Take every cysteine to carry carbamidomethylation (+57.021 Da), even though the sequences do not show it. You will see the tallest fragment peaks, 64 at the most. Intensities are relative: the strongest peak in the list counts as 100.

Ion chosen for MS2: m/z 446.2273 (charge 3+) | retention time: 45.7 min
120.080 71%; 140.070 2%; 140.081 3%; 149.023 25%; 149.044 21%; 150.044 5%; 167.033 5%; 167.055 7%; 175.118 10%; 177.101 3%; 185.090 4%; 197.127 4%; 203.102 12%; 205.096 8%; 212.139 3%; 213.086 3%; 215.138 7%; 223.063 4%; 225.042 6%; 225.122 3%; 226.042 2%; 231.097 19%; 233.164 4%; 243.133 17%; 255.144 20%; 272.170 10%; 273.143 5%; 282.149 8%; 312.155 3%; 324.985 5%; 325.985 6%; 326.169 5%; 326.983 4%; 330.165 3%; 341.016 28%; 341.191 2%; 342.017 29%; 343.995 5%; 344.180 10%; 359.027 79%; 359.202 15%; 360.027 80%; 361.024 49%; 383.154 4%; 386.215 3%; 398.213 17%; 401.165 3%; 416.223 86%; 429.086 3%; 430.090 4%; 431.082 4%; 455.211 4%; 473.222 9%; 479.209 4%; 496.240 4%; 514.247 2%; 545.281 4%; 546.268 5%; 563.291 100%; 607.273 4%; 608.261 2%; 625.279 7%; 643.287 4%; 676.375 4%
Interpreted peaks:
ion	m/z
y1	175.118
y2	272.170
y3	359.202
y4	416.223
y5	563.291
y5++	282.149
y6	676.375
b2	231.097
b3	344.180
b4	473.222
y2-NH3	255.144
y3-H2O	341.191
y4-H2O	398.213
y5-H2O	545.281
y5-NH3	546.268
y5-H2O++	273.143
b2-H2O	213.086
b3-H2O	326.169
b4-H2O	455.211
b6-H2O	643.287
a2	203.102
int(FG-CO)	177.101
int(SP)	185.090
int(TI-H2O)	197.127
int(FG)	205.096
int(TI)	215.138
int(EL-H2O)	225.122
int(EL)	243.133
int(LES-H2O)	312.155
int(LES)	330.165
F immonium	120.080
ID: TELESTIFGSPR (0.99)
Monoisotopic mass: 1335.6670 Da | Bond coverage: 9 of 11 | Protein match: Protein phosphatase 1 regulatory subunit 3C (PPP1R3C, Q9UQK1) | Protein positions: 284-295 | Organism: Homo sapiens | Measured neutral mass: 1335.660 Da | Residues the ladder does not order: T1-E2, S5-T6

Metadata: Species sampled: Homo sapiens. The enzyme used for digestion was trypsin. Dissociation method: HCD.